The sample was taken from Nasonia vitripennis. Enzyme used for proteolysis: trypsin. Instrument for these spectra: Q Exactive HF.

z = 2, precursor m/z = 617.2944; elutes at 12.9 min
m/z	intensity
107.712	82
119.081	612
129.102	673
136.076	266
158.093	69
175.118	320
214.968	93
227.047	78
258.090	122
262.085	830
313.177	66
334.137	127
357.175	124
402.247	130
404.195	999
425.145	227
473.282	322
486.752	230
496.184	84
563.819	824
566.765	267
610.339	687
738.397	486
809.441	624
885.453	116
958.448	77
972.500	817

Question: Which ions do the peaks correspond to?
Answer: {"y1": 175.118, "y3": 402.247, "y4": 473.282, "y5": 610.339, "y6": 738.397, "y7": 809.441, "y8": 972.500, "y8++": 486.752, "y9++": 566.765, "b2": 262.085, "b3": 425.145, "b4": 496.184, "y1-NH3": 158.093, "Y immonium": 136.076}

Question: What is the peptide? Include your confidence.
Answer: TC(cam)YAQHAQVR - confident, 99%

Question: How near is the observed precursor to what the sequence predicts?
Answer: The calculated m/z equals 617.2933; accordingly, the error equals +1.8 ppm.

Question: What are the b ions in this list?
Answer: b2, b3 and b4.

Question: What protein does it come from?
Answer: Small ribosomal subunit protein eS1 (100115751, A0A7M7LJ09), residues 156 to 165.

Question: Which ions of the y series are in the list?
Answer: y1, y3, y4, y5, y6, y7, y8 and y9.